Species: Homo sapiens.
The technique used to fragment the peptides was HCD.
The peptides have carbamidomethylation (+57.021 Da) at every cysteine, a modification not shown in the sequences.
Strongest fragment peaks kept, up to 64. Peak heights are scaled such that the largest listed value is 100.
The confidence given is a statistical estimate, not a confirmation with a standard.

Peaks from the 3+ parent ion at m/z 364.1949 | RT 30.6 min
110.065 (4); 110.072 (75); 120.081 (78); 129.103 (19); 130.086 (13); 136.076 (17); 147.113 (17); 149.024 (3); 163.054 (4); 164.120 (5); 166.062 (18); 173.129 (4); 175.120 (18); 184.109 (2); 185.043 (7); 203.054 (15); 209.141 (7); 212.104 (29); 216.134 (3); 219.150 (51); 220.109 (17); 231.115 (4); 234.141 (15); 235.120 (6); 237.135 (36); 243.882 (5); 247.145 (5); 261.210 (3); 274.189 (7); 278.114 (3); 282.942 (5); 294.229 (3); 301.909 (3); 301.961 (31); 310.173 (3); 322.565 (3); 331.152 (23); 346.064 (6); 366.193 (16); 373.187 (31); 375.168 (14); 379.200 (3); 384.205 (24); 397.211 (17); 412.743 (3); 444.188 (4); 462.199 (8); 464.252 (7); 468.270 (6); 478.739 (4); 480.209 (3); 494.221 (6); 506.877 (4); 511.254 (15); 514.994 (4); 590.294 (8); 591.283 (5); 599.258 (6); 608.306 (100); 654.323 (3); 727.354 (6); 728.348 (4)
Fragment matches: {"110.072": "imm. H", "120.081": "imm. F", "129.103": "y1-18", "130.086": "y1-17", "136.076": "imm. Y", "147.113": "y1", "184.109": "internal PN-28", "209.141": "internal VH-28", "212.104": "internal PN", "216.134": "y2-18", "219.150": "a2", "235.120": "internal HP", "237.135": "internal VH", "247.145": "b2", "278.114": "internal NY", "373.187": "y6(2+)", "375.168": "internal PNY", "379.200": "y3-18", "384.205": "internal FVH", "397.211": "y3", "462.199": "internal PNYS", "494.221": "y4-17", "511.254": "y4", "590.294": "y5-18", "591.283": "y5-17", "608.306": "y5", "727.354": "y6-18"}
Leading candidate: VFVHPNYSK
Assignment confidence: almost certain, 99%
Theoretical neutral mass: 1089.5607 Da
Precursor mass error: +2.0 ppm
Explained intensity: 69%
From protein: Vitamin K-dependent protein C (PROC, P04070)
Taxon: Homo sapiens